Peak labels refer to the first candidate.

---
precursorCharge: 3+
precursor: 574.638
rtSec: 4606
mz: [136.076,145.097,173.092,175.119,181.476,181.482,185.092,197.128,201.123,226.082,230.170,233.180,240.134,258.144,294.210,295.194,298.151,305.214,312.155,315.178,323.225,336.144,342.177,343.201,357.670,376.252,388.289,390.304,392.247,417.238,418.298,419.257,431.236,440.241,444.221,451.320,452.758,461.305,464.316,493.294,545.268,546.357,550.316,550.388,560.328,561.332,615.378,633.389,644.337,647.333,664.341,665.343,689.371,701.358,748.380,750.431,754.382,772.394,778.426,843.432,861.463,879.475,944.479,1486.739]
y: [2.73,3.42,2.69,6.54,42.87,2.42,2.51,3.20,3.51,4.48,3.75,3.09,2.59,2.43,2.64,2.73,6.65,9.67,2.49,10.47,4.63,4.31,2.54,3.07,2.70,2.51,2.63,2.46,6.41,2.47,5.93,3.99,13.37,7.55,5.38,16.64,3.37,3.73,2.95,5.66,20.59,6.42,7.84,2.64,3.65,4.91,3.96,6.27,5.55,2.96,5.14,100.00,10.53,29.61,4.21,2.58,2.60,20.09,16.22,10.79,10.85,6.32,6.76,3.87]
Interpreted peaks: b4 = 665.343; y7 = 701.358; y5 = 545.268; y8 = 772.394; b5 = 778.426; b6-H2O = 861.463; y9 = 843.432; y3 = 315.178; tag ion = 305.214; b3 = 550.316; y10 = 944.479; y3-NH3 = 298.151; y1 = 175.119; b1 = 392.247; b6 = 879.475; b2 = 493.294; y6 = 644.337; y4 = 444.221; internal-VT = 201.123; internal-TA-CO = 145.097; b4-H2O = 647.333; internal-TA = 173.092; y8-H2O = 754.382; internal-GVT-H2O = 240.134; a5 = 750.431; y7-H2O²⁺ = 342.177; internal-GVT = 258.144
Possible peptides:
#1 (tmtpro)-STGDITAAGVTEAS(-h2o)R [0.85]
PTMs: a TMTpro tag on the N-terminus and dehydration on S14
Elemental formula: C65[13C]7H121N19[15N]2O27
Calculated monoisotopic mass: 1720.8916 Da
Share of listed intensity explained: 60%
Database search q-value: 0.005
Organism: Mus musculus
Order not shown by the fragments: A13-S14

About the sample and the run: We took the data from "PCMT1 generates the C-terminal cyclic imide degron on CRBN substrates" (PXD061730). The study's record names Homo sapiens and Mus musculus. Conditions of this sample: run type: fraction series; material: hippocampus; tmt channels: wild type and Crbn knockout mice (4 each); fraction: 14. The protease here was trypsin. The instrument was Orbitrap Eclipse, and the fragmentation method was HCD.